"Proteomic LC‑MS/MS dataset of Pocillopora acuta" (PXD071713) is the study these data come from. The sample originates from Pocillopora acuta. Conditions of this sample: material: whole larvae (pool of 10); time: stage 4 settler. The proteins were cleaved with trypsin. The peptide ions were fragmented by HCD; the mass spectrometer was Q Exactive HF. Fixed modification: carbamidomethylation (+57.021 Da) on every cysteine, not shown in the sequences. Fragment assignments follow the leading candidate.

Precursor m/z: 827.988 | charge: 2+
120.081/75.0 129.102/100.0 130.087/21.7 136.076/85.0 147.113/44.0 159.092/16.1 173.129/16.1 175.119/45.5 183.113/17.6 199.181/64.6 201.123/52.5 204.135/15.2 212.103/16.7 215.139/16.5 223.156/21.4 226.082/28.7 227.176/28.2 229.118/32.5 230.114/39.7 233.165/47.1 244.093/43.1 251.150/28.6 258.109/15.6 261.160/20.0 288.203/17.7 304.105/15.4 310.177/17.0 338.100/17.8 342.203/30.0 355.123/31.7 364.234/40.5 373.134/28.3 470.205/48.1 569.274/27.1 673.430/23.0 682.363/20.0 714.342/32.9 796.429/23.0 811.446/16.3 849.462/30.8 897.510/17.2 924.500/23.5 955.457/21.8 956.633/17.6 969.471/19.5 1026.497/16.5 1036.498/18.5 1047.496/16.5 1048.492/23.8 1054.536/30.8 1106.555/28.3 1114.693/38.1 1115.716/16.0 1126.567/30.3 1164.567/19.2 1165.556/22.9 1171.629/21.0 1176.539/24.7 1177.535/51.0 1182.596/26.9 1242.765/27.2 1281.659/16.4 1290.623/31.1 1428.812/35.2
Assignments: y1 +K = 147.113, y6 = 673.430, y11 = 1114.693, y13 +GA = 1242.765, y15 +DA = 1428.812, b2 +II = 227.176, b3 +D = 342.203, y1-H2O = 129.102, y1-NH3 = 130.087, a2 = 199.181
Suggested sequence: IIDAGAGTGLIGVELKK - very likely, 90%
PTMs: none
Monoisotopic mass: 1653.9665 Da
Cleavages seen: 6 of 16
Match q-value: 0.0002
Observed mass: 1653.961 Da
Order not fixed by the main ion series: G5-A6, G7-I11, G12-K16
Probable second peptide in the scan: ENEVQEELLVCYK, charge 2, m/z 826.90; its peaks: b2 = 244.093, y2 = 310.177, b3 = 373.134, y3 = 470.205, y4 = 569.274, y5 = 682.363